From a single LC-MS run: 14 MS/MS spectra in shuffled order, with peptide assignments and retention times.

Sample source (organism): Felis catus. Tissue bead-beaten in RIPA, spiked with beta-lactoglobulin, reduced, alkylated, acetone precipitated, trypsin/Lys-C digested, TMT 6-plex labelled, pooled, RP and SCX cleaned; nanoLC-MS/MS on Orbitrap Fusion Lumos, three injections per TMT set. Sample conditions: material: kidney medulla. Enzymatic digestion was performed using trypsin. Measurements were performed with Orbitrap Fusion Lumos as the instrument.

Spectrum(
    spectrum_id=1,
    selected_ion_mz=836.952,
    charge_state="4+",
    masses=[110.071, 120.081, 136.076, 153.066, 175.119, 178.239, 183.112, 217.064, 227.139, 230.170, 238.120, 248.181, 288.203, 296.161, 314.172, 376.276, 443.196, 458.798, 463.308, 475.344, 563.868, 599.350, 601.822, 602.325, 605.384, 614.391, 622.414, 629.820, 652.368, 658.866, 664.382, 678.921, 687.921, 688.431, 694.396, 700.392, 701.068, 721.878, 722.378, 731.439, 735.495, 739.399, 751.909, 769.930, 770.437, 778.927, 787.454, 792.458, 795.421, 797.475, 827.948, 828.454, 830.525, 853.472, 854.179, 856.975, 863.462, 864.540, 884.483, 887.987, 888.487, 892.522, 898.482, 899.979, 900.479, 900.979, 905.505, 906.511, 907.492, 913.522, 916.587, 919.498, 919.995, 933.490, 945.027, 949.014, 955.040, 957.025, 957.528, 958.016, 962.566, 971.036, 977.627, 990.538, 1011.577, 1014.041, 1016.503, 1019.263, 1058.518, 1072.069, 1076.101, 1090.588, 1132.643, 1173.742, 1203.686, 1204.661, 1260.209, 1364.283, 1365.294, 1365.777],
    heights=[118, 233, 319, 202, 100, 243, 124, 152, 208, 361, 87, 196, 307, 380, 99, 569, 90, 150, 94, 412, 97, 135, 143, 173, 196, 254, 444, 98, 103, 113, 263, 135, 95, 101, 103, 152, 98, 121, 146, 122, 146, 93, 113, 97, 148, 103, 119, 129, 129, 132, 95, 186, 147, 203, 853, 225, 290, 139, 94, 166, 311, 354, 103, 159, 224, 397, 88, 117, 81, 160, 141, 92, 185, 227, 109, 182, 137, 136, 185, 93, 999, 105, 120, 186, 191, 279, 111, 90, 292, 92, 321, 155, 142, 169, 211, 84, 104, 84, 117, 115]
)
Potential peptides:
#1 (+229.16)-K(+229.16)ESIPLTFSEDC(+57.02)LYLNIYTPVDLR [99%]
Matched peaks: {"y1": 175.119, "y2": 288.203, "y5": 599.350, "y6": 700.392, "y7": 863.462, "y9": 1090.588, "y10": 1203.686, "b4": 916.587, "b4++": 458.798, "b6++": 563.868, "b7++": 614.391, "b8++": 687.921, "b9++": 731.439, "b11++": 853.472, "b12++": 933.490, "b7-H2O++": 605.384, "b8-H2O++": 678.921, "b10-NH3++": 787.454, "F immonium": 120.081, "Y immonium": 136.076, "intact tag": 230.170}
Apparently also in the isolation window: (+229.16)-FFQSFGDLSSADAIMSNSK(+229.16)/3 at m/z 837.43, with y1 376.276, y2 463.308, b3 652.368, y4 664.382, b4 739.399, y5 795.421, b7 1058.518
RT: 151.1 min

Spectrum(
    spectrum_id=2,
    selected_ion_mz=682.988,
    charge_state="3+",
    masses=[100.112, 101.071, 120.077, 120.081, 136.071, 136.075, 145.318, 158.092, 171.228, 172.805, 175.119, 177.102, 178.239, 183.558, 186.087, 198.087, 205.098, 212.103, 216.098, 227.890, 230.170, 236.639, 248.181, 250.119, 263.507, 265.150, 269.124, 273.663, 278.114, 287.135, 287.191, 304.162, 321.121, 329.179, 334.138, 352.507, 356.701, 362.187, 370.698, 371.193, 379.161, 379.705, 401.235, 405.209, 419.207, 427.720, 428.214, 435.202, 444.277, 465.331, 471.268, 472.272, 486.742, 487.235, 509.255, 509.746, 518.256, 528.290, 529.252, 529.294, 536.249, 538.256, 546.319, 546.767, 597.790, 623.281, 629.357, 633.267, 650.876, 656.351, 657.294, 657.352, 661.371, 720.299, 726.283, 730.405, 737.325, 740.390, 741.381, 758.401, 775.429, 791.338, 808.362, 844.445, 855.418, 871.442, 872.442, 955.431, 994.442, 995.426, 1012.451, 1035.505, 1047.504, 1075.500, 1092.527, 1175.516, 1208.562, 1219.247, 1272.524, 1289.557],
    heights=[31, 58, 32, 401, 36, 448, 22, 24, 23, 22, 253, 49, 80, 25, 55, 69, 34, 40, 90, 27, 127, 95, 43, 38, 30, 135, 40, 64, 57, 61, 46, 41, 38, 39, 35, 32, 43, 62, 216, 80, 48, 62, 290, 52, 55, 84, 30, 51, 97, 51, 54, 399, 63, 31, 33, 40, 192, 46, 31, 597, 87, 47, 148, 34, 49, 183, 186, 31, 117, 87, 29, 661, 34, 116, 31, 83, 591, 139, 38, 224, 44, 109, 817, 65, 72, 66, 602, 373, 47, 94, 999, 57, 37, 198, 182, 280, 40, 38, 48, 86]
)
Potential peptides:
#1 (+229.16)-GNAGQTNYGFANSTMER [99%]
Matched peaks: {"y1": 175.119, "y2": 304.162, "y3": 435.202, "y4": 536.249, "y5": 623.281, "y6": 737.325, "y7": 808.362, "y8": 955.431, "y9": 1012.451, "y10": 1175.516, "y11": 1289.557, "b1": 287.191, "b2": 401.235, "b3": 472.272, "b4": 529.294, "b5": 657.352, "b6": 758.401, "b7": 872.442, "b8": 1035.505, "b9": 1092.527, "y1-NH3": 158.092, "y2-NH3": 287.135, "y6-NH3": 720.299, "y7-NH3": 791.338, "y9-H2O": 994.442, "y9-NH3": 995.426, "y11-NH3": 1272.524, "b6-H2O": 740.390, "b7-NH3": 855.418, "b9-NH3": 1075.500, "a3": 444.277, "a5": 629.357, "a6": 730.405, "a7": 844.445, "int(GF-CO)": 177.102, "int(NA)": 186.087, "int(TN-H2O)": 198.087, "int(GF)": 205.098, "int(TN)": 216.098, "int(NY-CO)": 250.119, "int(NY)": 278.114, "int(TNY)": 379.161, "Q immonium": 101.071, "F immonium": 120.081, "Y immonium": 136.075, "intact tag": 230.170}
RT: 39.4 min

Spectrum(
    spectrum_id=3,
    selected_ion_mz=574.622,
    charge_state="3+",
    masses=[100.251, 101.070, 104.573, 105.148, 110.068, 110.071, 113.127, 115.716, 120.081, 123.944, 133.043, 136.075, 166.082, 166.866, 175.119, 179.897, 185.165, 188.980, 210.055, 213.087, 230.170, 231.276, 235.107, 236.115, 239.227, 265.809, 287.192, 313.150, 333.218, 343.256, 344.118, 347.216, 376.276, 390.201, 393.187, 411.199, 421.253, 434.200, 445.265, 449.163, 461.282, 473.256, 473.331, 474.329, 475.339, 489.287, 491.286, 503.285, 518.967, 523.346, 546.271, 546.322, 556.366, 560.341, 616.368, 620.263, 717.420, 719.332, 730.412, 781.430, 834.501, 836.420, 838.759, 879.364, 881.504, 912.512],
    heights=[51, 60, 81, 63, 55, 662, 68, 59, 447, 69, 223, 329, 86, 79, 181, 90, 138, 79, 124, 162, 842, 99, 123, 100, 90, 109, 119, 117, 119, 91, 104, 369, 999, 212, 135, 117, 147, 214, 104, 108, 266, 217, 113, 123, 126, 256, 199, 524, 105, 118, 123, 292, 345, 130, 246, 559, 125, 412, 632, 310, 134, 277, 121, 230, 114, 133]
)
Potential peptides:
#1 (+229.16)-LC(+57.02)LNIC(+57.02)VGESGDR [99%]
Matched peaks: {"y1": 175.119, "y4": 434.200, "y6": 620.263, "y7": 719.332, "y8": 879.364, "b1": 343.256, "b2": 503.285, "b3": 616.368, "b4": 730.412, "C(cam) immonium": 133.043, "intact tag": 230.170}
RT: 110.8 min

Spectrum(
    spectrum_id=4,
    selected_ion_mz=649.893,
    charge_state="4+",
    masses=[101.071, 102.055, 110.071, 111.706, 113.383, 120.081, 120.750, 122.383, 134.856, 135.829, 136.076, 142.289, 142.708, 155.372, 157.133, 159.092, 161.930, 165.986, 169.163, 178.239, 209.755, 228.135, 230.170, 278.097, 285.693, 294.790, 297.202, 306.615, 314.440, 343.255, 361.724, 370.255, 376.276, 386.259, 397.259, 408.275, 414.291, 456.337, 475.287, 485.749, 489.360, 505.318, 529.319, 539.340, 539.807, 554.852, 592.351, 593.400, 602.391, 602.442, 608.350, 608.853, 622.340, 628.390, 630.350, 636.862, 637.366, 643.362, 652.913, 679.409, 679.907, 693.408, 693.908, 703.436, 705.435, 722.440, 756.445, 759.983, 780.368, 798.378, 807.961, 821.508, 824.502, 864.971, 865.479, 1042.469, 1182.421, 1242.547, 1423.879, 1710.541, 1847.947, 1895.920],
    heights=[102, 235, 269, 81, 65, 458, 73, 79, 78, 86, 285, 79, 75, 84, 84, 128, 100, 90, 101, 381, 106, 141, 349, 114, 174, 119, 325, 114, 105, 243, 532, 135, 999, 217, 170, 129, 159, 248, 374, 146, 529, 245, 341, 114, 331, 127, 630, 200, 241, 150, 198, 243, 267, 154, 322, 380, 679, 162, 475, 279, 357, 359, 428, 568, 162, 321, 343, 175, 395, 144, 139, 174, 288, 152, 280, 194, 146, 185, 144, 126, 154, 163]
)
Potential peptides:
#1 (+229.16)-LLHEVQELTTEVEK(+229.16)IK(+229.16) [99%]
Matched peaks: {"y1": 376.276, "y2": 489.360, "y6++": 602.391, "y7++": 652.913, "y8++": 703.436, "y9++": 759.983, "y10++": 824.502, "b1": 343.255, "b2": 456.337, "b3": 593.400, "b3++": 297.202, "b4": 722.440, "b4++": 361.724, "b5": 821.508, "b6++": 475.287, "b7++": 539.807, "Q immonium": 101.071, "E immonium": 102.055, "H immonium": 110.071, "intact tag": 230.170}
RT: 145.4 min

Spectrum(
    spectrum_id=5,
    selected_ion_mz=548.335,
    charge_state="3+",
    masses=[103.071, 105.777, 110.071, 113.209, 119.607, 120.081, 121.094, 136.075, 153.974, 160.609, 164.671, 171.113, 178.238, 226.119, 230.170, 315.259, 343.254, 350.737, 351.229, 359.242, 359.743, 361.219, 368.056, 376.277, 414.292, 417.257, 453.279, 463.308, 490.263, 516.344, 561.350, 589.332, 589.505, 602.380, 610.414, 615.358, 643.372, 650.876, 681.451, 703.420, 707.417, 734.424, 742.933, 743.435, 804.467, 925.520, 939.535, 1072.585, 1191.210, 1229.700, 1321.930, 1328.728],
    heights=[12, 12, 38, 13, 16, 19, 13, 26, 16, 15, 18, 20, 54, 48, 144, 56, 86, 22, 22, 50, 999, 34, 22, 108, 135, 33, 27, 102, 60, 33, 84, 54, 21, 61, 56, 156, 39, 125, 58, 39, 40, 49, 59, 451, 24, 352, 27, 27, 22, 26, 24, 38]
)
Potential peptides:
#1 (+229.16)-LAPVAEDVRSK(+229.16) [99%]
Matched peaks: {"y1": 376.277, "y2": 463.308, "y4++": 359.743, "y5++": 417.257, "y9": 1229.700, "y9++": 615.358, "y10++": 650.876, "b1": 343.254, "b2": 414.292, "b4": 610.414, "b5": 681.451, "b7": 925.520, "y3-NH3": 602.380, "y4-H2O++": 350.737, "y4-NH3++": 351.229, "a1": 315.259, "int(VA)": 171.113, "intact tag": 230.170}
RT: 40.2 min

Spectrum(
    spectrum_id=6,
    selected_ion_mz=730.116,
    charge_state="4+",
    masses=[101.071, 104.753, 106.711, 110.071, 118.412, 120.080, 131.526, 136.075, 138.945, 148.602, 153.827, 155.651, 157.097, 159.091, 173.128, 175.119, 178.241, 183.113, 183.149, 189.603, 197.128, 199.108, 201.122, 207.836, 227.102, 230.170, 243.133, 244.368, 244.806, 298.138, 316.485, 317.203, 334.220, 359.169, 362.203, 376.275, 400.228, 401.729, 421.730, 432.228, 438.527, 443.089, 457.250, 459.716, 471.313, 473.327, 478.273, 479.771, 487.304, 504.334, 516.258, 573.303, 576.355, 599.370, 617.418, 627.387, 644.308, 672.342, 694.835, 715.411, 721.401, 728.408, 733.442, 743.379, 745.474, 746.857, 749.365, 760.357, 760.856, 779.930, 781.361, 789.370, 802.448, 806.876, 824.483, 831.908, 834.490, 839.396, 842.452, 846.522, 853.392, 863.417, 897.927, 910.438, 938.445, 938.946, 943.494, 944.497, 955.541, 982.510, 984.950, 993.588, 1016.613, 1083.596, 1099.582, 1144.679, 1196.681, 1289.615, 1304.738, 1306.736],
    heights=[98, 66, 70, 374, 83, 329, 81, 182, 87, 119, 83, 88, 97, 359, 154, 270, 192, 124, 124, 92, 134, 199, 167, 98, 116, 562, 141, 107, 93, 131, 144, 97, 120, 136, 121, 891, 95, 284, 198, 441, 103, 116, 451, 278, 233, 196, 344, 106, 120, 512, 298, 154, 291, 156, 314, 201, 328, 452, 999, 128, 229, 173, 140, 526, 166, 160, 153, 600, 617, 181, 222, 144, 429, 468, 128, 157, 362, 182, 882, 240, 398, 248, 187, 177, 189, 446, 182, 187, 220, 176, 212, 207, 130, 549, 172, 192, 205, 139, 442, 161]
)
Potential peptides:
#1 (+229.16)-SDPDHHIIEDMWLGVTVASQGPAGR [99%]
Matched peaks: {"y1": 175.119, "y4": 400.228, "y5": 457.250, "y7": 672.342, "y8": 743.379, "y9": 842.452, "y9++": 421.730, "y10": 943.494, "y12": 1099.582, "b1": 317.203, "b2": 432.228, "b4": 644.308, "b5": 781.361, "b6++": 459.716, "b7++": 516.258, "b10++": 694.835, "b11++": 760.357, "b12++": 853.392, "b14++": 938.445, "b18+++": 749.365, "Q immonium": 101.071, "H immonium": 110.071, "W immonium": 159.091, "intact tag": 230.170, "b11++ 13C": 760.856, "y10 13C": 944.497}
RT: 136.6 min

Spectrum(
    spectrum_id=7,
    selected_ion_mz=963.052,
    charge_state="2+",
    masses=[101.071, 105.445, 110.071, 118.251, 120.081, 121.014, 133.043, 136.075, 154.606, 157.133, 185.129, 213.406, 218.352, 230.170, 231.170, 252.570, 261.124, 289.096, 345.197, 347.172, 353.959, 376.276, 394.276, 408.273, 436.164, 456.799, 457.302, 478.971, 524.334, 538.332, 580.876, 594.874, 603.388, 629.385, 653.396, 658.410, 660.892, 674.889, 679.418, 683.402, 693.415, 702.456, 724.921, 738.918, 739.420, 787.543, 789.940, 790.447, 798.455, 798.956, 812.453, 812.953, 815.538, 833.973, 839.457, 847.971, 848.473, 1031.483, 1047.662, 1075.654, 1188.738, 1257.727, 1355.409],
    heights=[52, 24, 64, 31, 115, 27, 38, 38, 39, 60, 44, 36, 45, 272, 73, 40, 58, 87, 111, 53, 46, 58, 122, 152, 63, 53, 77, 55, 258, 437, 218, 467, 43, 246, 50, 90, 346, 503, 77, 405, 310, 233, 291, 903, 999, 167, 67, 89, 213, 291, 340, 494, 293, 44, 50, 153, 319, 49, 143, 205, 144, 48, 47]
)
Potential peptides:
#1 (+229.16)-DK(+229.16)LPYIC(+57.02)QFAIV [99%]
Matched peaks: {"y2": 231.170, "b1": 345.197, "b2": 702.456, "b3": 815.538, "b5": 1075.654, "b6": 1188.738, "b6++": 594.874, "b7++": 674.889, "b8++": 738.918, "b9++": 812.453, "b10++": 847.971, "b10-NH3++": 839.457, "a3": 787.543, "a5": 1047.662, "int(QFA)": 347.172, "int(C(+57.02)QF)": 436.164, "Q immonium": 101.071, "F immonium": 120.081, "C(cam) immonium": 133.043, "Y immonium": 136.075, "intact tag": 230.170, "b8++ 13C": 739.420, "b9++ 13C": 812.953}
RT: 148.1 min

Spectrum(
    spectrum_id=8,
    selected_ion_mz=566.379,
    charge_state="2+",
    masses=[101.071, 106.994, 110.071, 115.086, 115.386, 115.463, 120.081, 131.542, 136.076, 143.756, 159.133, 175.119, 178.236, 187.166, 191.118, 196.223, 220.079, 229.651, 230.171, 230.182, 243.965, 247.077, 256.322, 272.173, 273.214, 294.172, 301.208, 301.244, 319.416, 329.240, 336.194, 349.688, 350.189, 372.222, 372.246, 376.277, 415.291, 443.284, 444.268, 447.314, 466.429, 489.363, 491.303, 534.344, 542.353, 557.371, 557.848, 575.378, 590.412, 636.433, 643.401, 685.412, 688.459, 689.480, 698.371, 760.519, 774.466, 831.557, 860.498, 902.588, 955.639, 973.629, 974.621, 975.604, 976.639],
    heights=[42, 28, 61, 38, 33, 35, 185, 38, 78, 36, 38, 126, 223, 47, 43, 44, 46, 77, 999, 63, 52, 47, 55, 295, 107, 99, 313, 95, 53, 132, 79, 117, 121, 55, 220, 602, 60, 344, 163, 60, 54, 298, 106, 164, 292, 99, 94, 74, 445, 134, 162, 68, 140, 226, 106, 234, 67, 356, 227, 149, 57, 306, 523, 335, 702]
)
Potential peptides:
#1 (+229.16)-AAAVTLK(+229.16) [99%]
Matched peaks: {"y1": 376.277, "y2": 489.363, "y3": 590.412, "y4": 689.480, "y5": 760.519, "y6": 831.557, "b1": 301.208, "b2": 372.246, "b3": 443.284, "b4": 542.353, "b5": 643.401, "a1": 273.214, "a3": 415.291, "precursor-H2O++": 557.371, "intact tag": 230.171}
RT: 39.1 min

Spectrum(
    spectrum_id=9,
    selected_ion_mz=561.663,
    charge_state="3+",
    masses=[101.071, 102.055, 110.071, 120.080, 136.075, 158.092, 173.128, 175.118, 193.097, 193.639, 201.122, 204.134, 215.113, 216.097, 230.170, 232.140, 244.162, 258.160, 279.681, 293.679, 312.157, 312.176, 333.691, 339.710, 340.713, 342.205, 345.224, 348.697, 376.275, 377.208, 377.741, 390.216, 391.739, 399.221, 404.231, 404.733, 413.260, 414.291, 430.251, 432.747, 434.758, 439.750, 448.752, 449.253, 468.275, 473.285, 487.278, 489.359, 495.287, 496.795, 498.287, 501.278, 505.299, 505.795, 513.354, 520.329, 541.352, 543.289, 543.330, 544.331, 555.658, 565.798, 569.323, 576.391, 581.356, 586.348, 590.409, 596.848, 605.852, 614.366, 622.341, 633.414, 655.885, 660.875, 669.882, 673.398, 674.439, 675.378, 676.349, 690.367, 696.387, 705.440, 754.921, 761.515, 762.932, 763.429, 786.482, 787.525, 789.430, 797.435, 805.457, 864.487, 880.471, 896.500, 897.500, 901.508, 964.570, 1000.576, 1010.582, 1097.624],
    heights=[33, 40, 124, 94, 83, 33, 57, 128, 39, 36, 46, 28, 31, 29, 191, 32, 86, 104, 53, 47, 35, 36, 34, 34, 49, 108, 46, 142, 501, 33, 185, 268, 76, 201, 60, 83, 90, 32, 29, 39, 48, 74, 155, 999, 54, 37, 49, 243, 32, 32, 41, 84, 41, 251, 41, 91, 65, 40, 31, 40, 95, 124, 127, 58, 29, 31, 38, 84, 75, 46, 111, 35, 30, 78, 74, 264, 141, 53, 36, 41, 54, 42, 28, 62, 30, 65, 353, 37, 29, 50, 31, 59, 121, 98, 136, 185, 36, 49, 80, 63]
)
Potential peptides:
#1 (+229.16)-REAPVDLLSQIGR [99%]
Matched peaks: {"y1": 175.118, "y2": 232.140, "y3": 345.224, "y4": 473.285, "y6": 673.398, "y7": 786.482, "y8": 901.508, "y9": 1000.576, "y10": 1097.624, "b1++": 193.639, "b2++": 258.160, "b3": 586.348, "b3++": 293.679, "b4++": 342.205, "b5++": 391.739, "b6": 897.500, "b6++": 449.253, "b7": 1010.582, "b7++": 505.795, "b9++": 605.852, "b10++": 669.882, "y1-NH3": 158.092, "y2-NH3": 215.113, "y5-NH3": 543.289, "b2-NH3": 498.287, "b3-NH3": 569.323, "b4-NH3++": 333.691, "b6-NH3": 880.471, "b9-H2O++": 596.848, "b10-H2O++": 660.875, "precursor-H2O+++": 555.658, "int(LS-CO)": 173.128, "int(LS)": 201.122, "int(SQ)": 216.097, "int(PVD)": 312.157, "Q immonium": 101.071, "E immonium": 102.055, "intact tag": 230.170}
RT: 95.8 min

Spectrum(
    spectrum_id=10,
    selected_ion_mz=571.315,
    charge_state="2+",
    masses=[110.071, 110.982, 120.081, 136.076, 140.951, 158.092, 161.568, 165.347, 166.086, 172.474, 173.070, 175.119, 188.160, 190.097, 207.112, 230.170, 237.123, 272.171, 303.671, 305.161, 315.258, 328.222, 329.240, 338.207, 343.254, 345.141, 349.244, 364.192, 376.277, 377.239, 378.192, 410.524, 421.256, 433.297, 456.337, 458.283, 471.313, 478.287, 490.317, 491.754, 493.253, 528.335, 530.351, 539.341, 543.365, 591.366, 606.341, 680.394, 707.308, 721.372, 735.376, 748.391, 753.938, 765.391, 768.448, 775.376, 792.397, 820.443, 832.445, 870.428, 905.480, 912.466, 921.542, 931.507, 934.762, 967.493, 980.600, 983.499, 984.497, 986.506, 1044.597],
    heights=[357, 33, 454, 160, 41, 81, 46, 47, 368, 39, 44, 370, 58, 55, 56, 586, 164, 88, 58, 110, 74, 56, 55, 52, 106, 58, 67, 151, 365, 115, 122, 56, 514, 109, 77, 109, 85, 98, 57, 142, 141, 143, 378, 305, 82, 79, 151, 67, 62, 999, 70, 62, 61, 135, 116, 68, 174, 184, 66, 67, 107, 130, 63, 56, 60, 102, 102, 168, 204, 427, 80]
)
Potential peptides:
#1 (+229.16)-FTQDVFR [95%]
Matched peaks: {"y1": 175.119, "y3": 421.256, "y6": 765.391, "b1": 377.239, "b2": 478.287, "b3": 606.341, "b4": 721.372, "b5": 820.443, "y1-NH3": 158.092, "y2-NH3": 305.161, "a1": 349.244, "int(TQD)": 345.141, "F immonium": 120.081, "intact tag": 230.170}
RT: 75.3 min

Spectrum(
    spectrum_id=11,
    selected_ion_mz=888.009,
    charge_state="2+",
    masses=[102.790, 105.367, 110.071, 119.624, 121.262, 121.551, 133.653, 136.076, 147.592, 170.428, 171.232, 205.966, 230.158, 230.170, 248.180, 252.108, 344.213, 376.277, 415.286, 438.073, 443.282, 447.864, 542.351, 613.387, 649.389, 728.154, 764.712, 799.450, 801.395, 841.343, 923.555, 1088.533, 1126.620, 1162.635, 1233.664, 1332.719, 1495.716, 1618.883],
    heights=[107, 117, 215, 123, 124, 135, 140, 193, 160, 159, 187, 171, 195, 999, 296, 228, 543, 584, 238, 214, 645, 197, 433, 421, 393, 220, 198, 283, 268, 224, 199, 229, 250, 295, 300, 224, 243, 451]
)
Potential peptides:
#1 (+229.16)-NVVAGEVEVSWK(+229.16) [99%]
Matched peaks: {"y1": 376.277, "y3": 649.389, "y8": 1162.635, "y9": 1233.664, "y10": 1332.719, "b1": 344.213, "b2": 443.282, "b3": 542.351, "b4": 613.387, "b6": 799.450, "b9": 1126.620, "a2": 415.286, "intact tag": 230.170}
RT: 111.6 min

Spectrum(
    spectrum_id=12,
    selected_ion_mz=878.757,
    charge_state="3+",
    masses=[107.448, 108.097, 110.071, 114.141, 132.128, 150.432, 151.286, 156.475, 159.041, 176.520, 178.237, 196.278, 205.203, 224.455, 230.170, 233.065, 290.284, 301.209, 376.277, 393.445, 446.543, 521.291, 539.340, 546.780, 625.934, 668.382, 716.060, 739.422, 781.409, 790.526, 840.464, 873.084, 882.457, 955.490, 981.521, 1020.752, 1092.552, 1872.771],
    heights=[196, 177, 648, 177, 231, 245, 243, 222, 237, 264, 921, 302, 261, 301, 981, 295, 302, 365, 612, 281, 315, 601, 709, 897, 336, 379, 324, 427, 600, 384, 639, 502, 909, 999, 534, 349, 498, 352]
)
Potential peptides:
#1 (+229.16)-AYGPYTVTNC(+57.02)GEHDTAEYK(+229.16) [99%]
Matched peaks: {"y1": 376.277, "y2": 539.340, "y3": 668.382, "y4": 739.422, "y5": 840.464, "y6": 955.490, "y7": 1092.552, "y7++": 546.780, "b1": 301.209, "b3": 521.291, "b5": 781.409, "b6": 882.457, "b7": 981.521, "precursor-NH3+++": 873.084, "H immonium": 110.071, "intact tag": 230.170}
RT: 52.4 min

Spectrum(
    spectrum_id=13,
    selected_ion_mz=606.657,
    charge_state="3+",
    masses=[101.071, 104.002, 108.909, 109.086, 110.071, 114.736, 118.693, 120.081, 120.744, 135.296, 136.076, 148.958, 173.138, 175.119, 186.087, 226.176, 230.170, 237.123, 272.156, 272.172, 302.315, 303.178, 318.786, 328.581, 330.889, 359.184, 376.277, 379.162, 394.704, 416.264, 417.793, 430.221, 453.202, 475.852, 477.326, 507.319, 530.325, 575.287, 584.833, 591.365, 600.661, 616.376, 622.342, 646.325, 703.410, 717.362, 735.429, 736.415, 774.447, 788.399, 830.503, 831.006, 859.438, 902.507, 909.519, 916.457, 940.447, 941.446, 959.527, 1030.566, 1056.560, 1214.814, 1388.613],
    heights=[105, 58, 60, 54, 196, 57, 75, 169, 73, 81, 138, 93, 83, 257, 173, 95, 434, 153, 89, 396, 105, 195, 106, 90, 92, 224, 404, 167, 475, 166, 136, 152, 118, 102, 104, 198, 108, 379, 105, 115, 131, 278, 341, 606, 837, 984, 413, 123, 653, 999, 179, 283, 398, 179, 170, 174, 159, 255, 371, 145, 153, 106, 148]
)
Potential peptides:
#1 (+229.16)-TEDAAAAGQASSLLAGR [99%]
Matched peaks: {"y1": 175.119, "y3": 303.178, "y4": 416.264, "y6": 616.376, "y7": 703.410, "y8": 774.447, "y9": 902.507, "y10": 959.527, "y11": 1030.566, "y14++": 622.342, "b3": 575.287, "b4": 646.325, "b5": 717.362, "b6": 788.399, "b7": 859.438, "b8": 916.457, "int(GQ)": 186.087, "Q immonium": 101.071, "intact tag": 230.170}
RT: 71.8 min

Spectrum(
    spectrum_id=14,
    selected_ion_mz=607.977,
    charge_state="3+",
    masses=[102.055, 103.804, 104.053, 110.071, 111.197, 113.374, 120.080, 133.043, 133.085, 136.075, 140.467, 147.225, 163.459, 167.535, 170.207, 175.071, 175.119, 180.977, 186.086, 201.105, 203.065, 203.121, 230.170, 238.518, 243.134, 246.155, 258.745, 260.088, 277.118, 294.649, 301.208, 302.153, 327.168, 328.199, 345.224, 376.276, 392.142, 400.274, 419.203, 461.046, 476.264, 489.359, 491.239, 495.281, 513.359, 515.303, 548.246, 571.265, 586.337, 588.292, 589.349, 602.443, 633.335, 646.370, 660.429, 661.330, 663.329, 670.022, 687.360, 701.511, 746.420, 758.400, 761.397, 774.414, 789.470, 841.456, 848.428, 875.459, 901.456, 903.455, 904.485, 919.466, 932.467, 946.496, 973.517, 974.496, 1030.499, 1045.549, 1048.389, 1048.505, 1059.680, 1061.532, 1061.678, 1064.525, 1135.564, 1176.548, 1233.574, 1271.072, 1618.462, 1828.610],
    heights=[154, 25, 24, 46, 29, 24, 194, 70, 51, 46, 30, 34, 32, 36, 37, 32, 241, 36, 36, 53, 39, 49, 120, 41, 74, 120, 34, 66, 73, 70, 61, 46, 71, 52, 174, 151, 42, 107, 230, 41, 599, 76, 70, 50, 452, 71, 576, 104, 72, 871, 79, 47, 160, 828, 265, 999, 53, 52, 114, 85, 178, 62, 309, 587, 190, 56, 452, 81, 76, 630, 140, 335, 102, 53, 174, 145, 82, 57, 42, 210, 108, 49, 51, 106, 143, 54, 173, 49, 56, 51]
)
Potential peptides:
#1 (+229.16)-AVIFEDC(+57.02)AVPMANR [98%]
Matched peaks: {"y1": 175.119, "y4": 491.239, "y5": 588.292, "y5++": 294.649, "y6": 687.360, "y7": 758.400, "b1": 301.208, "b2": 400.274, "b3": 513.359, "b4": 660.429, "b5": 789.470, "b7": 1064.525, "b8": 1135.564, "y5-NH3": 571.265, "int(FED)": 392.142, "E immonium": 102.055, "M immonium": 104.053, "F immonium": 120.080, "C(cam) immonium": 133.043, "intact tag": 230.170}
RT: 114.6 min